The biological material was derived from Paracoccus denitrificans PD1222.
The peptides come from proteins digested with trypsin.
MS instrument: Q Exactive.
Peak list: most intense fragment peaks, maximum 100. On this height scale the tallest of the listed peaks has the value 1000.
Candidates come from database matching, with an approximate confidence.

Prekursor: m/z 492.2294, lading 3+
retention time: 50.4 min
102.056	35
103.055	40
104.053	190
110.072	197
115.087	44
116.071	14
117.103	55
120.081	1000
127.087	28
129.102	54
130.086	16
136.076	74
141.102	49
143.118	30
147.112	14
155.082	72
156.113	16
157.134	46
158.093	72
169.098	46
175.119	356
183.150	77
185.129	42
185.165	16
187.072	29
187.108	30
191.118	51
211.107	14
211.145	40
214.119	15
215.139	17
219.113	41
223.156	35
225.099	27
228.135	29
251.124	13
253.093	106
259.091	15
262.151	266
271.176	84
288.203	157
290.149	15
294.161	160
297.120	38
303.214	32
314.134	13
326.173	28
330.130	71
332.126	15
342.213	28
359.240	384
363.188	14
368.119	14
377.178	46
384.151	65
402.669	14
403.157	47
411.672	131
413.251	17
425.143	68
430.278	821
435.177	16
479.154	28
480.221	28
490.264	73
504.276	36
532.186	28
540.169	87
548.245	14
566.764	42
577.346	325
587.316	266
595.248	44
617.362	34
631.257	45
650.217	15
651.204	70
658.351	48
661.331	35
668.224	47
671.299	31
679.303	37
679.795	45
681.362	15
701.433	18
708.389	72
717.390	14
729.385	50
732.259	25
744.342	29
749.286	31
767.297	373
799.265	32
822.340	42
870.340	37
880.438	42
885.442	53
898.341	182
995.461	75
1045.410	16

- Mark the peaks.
  104.053 [Imm-M], 110.072 [Imm-H], 120.081 [Imm-F], 157.134 [int(AI-CO)], 158.093 [y1-NH3], 175.119 [y1], 185.129 [int(AI)], 191.118 [int(FA-CO)], 211.107 [b2-NH3], 219.113 [int(FA)], 225.099 [int(DH-CO)], 228.135 [b2], 253.093 [int(DH)], 271.176 [y2-NH3], 288.203 [y2], 290.149 [int(FAA)], 342.213 [y3-NH3], 359.240 [y3], 368.119 [int(DHD)], 384.151 [b7++], 413.251 [y4-NH3], 425.143 [int(DHDG)], 430.278 [y4], 480.221 [b4], 566.764 [y10++], 577.346 [y5], 595.248 [b5], 679.303 [y12-H2O++], 679.795 [y12-NH3++], 708.389 [y6], 749.286 [b7-H2O], 767.297 [b7], 870.340 [a8], 880.438 [y8], 898.341 [b8], 995.461 [y9], 1045.410 [b9]

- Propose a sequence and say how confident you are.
  VQDHDGDMFAAIR, 0.99

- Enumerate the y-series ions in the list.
  y1, y2, y3, y4, y5, y6, y8, y9 and y10.

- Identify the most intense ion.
  The identity of the m/z 120.081 peak is Imm-F: the immonium ion of phenylalanine.

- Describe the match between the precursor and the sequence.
  The error is -0.5 ppm, given a calculated m/z of 492.2296.